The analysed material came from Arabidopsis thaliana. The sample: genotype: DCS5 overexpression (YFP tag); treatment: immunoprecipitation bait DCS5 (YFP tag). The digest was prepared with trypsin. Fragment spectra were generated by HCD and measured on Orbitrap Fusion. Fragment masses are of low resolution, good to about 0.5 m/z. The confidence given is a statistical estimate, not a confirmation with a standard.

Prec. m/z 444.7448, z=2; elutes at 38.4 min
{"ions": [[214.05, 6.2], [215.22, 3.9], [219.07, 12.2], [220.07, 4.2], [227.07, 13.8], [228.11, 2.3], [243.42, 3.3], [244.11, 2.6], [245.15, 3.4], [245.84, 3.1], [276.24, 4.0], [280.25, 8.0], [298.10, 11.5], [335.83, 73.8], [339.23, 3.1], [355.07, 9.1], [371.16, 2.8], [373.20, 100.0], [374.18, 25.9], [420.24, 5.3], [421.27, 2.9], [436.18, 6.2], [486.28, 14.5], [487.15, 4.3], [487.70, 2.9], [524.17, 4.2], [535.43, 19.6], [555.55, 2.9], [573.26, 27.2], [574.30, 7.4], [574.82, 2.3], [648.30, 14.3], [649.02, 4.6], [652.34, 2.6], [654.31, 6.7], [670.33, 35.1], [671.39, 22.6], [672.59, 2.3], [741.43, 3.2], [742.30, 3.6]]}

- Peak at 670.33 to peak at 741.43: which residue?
  For a gap of 71.10, the match is alanine (A), with residue mass 71.04.

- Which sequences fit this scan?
  1. FAPSIPEK, probability 99%

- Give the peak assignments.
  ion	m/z
y3	373.20
y6^2	335.83
y6	670.33
y5	573.26
y3 isotope	374.18
y4	486.28
b2	219.07
b3-H2O	298.10
y5 isotope	574.30
y4 isotope	487.15
y2	276.24
b7	742.30
y7	741.43
y7^2	371.16
y6-H2O	652.34

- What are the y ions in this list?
  y2, y3, y4, y5, y6 and y7.

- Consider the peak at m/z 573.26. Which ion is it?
  m/z 573.26, ion y5, the last 5 residues (SIPEK), charge 1+.